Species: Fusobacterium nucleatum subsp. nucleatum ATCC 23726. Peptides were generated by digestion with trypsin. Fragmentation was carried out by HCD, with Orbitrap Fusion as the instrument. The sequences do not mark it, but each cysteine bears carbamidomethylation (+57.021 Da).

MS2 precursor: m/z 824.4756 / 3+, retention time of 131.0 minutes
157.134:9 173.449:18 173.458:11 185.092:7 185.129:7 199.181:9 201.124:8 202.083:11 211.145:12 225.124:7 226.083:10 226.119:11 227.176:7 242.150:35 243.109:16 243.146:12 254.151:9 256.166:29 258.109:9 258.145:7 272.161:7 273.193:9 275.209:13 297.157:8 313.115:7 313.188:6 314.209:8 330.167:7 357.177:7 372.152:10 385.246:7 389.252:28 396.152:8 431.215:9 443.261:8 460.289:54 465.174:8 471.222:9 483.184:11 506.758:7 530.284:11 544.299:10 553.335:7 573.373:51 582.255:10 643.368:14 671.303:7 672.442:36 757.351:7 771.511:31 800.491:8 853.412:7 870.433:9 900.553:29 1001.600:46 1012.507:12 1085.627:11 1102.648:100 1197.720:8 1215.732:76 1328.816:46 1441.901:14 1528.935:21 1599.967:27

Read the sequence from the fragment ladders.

Precursor m/z 824.4756 at 3+ works out to 2470.405 Da neutral mass.

y series, C-terminal end first, starting from the mass of water plus a proton (19.018):
y2 275.209: +256.191 = a gap consistent with K + K
y3 389.252: +114.043 = N
y4 460.289: +71.037 = A
y5 573.373: +113.084 = L/I
y6 672.442: +99.069 = V
y7 771.511: +99.069 = V
y8 900.553: +129.042 = E
y9 1001.600: +101.047 = T
y10 1102.648: +101.048 = T
y11 1215.732: +113.084 = L/I
y12 1328.816: +113.084 = L/I
y13 1441.901: +113.085 = L/I
y14 1528.935: +87.034 = S
y15 1599.967: +71.032 = A
Last y ion to whole peptide (MH+): 871.45 = an unassigned stretch

Together the steps give {871.45}ASLLLTTEVVLAN{256.191}, with each open stretch written as its mass. I and L are not distinguished.

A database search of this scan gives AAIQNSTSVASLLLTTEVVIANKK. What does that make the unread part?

871.45: AAIQNSTSV, 871.440 by calculation
256.191: KK, 256.190 by calculation
Its calculated mass is 2470.401 Da, and the precursor gives 2470.405.

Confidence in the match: 0.99
Interpreted peaks: 157.134 (internal AI-CO), 185.129 (internal AI), 199.181 (internal LL-CO), 201.124 (internal SL), 202.083 (internal NS), 227.176 (internal LL), 242.150 (internal IQ), 243.109 (internal QN), 243.146 (internal NK), 254.151 (internal ASL-H2O), 256.166 (b3), 258.145 (internal SVA), 272.161 (internal ASL), 275.209 (y2), 313.188 (internal AIQ), 314.209 (internal SLL), 330.167 (internal TEV), 385.246 (internal ASLL), 389.252 (y3), 431.215 (internal TTEV), 443.261 (y4-NH3), 460.289 (y4), 573.373 (y5), 672.442 (y6), 771.511 (y7), 800.491 (y15(2+)), 900.553 (y8), 1001.600 (y9), 1012.507 (b11-H2O), 1085.627 (y10-NH3), 1102.648 (y10), 1197.720 (y11-H2O), 1215.732 (y11), 1328.816 (y12), 1441.901 (y13), 1528.935 (y14), 1599.967 (y15)